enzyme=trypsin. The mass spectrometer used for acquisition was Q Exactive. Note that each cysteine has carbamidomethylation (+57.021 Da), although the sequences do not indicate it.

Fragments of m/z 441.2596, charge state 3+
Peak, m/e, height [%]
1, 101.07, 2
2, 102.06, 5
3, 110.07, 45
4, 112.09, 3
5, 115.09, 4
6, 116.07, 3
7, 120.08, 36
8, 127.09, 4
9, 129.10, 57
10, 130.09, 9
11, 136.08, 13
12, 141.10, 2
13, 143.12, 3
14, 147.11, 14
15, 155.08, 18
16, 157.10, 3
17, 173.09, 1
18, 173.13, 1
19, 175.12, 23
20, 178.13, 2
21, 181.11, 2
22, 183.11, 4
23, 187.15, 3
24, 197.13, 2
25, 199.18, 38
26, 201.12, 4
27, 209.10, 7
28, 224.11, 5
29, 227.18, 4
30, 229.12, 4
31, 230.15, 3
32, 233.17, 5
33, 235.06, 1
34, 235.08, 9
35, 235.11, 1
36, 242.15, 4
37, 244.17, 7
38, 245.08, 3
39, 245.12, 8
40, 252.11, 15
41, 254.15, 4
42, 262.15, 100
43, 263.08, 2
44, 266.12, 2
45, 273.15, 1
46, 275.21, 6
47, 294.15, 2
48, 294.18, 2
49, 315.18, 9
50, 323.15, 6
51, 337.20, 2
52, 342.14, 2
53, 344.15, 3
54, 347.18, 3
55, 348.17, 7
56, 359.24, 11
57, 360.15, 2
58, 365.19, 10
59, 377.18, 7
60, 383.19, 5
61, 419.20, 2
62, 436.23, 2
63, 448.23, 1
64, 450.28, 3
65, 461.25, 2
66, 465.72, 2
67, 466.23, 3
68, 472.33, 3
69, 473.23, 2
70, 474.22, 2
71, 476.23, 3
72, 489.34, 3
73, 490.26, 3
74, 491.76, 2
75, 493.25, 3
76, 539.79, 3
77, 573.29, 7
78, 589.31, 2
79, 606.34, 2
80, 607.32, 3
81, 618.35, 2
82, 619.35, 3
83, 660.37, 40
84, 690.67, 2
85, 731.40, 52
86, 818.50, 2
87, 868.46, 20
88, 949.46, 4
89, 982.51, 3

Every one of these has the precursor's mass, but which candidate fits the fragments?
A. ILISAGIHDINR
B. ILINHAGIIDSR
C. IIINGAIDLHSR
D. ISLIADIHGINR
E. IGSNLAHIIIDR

Option B, ILINHAGIIDSR.

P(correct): 99%
Explained peaks: y1 = 175.12 | y2 = 262.15 | y3 = 377.18 | y4 = 490.26 | y6 = 660.37 | y7 = 731.40 | y8 = 868.46 | y9 = 982.51 | y9^2 = 491.76 | b2 = 227.18 | y2-NH3 = 245.12 | y3-NH3 = 360.15 | y4-NH3 = 473.23 | y10-NH3^2 = 539.79 | a2 = 199.18 | internal HA-CO = 181.11 | internal ID-CO = 201.12 | internal HA = 209.10 | internal NH-CO = 224.11 | internal ID = 229.12 | internal AGI = 242.15 | internal NH = 252.11 | internal HAG = 266.12 | internal NHA = 323.15 | internal INH = 365.19 | internal INHA = 436.23 | Imm-H = 110.07 | Imm-R-NH3 = 112.09
Apparently also in the isolation window: TKDEVLPGVETVTLKK, charge 4, m/z 440.01; its peaks: y1 = 147.11 | b2 = 230.15 | y2 = 275.21 | b4 = 474.22 | y4 = 489.34 | b5 = 573.29 | y7 = 818.50